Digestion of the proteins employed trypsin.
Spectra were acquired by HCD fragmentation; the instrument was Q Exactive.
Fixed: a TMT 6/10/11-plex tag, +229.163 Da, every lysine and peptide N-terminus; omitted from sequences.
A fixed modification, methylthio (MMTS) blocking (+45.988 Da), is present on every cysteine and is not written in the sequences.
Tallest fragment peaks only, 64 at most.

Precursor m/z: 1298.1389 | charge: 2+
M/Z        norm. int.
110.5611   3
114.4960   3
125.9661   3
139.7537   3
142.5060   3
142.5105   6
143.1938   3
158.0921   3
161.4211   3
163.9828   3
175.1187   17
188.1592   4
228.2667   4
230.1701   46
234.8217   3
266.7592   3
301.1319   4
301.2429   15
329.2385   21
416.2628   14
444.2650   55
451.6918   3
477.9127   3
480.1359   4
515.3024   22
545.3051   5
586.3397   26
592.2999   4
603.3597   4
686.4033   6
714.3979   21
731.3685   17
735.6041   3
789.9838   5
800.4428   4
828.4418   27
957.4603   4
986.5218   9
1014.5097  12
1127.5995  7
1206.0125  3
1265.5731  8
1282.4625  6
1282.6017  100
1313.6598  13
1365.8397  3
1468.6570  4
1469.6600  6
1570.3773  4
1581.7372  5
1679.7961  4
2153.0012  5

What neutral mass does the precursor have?
Taking the proton mass 1.00728 off the m/z and then multiplying by 2 gives 2594.263 Da.

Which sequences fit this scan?
VDAAQNWLADPNGGPEGEEQIR
Estimated probability: 99%
Other possibilities: -

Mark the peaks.
- y1-NH3, 158.0921
- y1, 175.1187
- cleaved tag, 230.1701
- internal NW, 301.1319
- a1, 301.2429
- b1, 329.2385
- y3, 416.2628
- b2, 444.2650
- b3, 515.3024
- y4, 545.3051
- b4, 586.3397
- a5, 686.4033
- b5, 714.3979
- y6, 731.3685
- a6, 800.4428
- b6, 828.4418
- y8, 957.4603
- b8, 1127.5995
- y12-NH3, 1265.5731
- y12, 1282.6017
- b10, 1313.6598
- y14, 1468.6570
- y14 13C, 1469.6600
- y15, 1581.7372

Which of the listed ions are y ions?
y1, y3, y4, y6, y8, y12, y14 and y15.

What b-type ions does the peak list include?
b1, b2, b3, b4, b5, b6, b8 and b10.

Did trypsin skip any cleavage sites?
Zero missed sites.

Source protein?
Vinculin (VCL, A0A5F9D1N8), residues 476 to 497.